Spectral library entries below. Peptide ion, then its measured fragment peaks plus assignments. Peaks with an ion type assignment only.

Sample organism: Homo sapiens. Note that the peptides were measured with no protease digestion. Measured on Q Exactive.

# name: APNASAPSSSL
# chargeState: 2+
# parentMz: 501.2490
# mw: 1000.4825
132.102:874 "y1"
141.102:272 "a2"
169.097:278 "b2"
201.124:147 "y2-H2O"
219.134:802 "y2"
283.140:430 "b3"
288.155:53 "y3-H2O"
306.165:60 "y3"
343.162:55 "int. SAPS"
354.177:255 "b4"
359.155:61 "int. PSSS"
370.172:92 "int. PNAS"
413.214:59 "a5"
423.198:296 "b5-H2O"
424.183:115 "b5-NH3"
441.209:372 "b5"
484.253:134 "a6"
490.250:341 "y5"
494.237:621 "b6-H2O"
512.246:1000 "b6"
561.288:53 "y6"
678.316:309 "b8-H2O"
696.331:214 "b8"
765.351:485 "b9-H2O"
783.359:115 "b9"
852.382:242 "b10-H2O"
Certainty: 98%

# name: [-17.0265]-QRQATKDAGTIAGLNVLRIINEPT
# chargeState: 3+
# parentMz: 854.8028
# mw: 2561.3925
217.119:263 "y2"
268.140:10 "b2"
511.757:16 "b10-H2O²⁺"
612.822:18 "b12²⁺"
632.826:14 "b13-NH3²⁺"
804.423:19 "b16²⁺"
811.411:47 "b7"
842.479:24 "y7"
849.139:22 "p-NH3³⁺"
955.561:72 "y8"
1135.575:78 "b11-H2O"
1151.646:30 "y10-NH3"
1168.675:99 "y10"
1224.638:20 "b12"
1338.768:101 "y12"
1409.814:80 "y13"
1508.781:62 "b15"
1877.019:88 "b18"
1990.126:142 "b19"
2075.198:78 "a20"
2103.197:279 "b20"
2217.249:196 "b21"
2329.272:132 "b22-NH3"
2346.281:1000 "b22"
Certainty: 99%

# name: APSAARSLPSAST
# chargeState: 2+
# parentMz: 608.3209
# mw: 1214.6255
120.064:100 "y1"
141.102:158 "a2"
169.097:118 "b2"
189.087:187 "y2-H2O"
207.097:269 "y2"
238.119:103 "b3-H2O"
256.129:140 "b3"
327.166:61 "b4"
343.160:88 "int. PSAS"
444.208:64 "y5-H2O"
462.219:377 "y5"
469.756:158 "b10²⁺"
496.270:126 "b11-H2O²⁺"
548.796:35 "b12²⁺"
563.795:77 "y12-H2O²⁺"
641.339:58 "b7"
726.425:284 "a8"
754.420:995 "b8"
818.422:68 "y8"
889.471:98 "y9"
920.496:391 "b10-H2O"
938.507:334 "b10"
960.503:92 "y10"
992.511:78 "b11-NH3"
1009.544:1000 "b11"
1047.552:478 "y11"
1068.581:42 "a12"
1078.560:72 "b12-H2O"
1096.568:156 "b12"
Certainty: 99%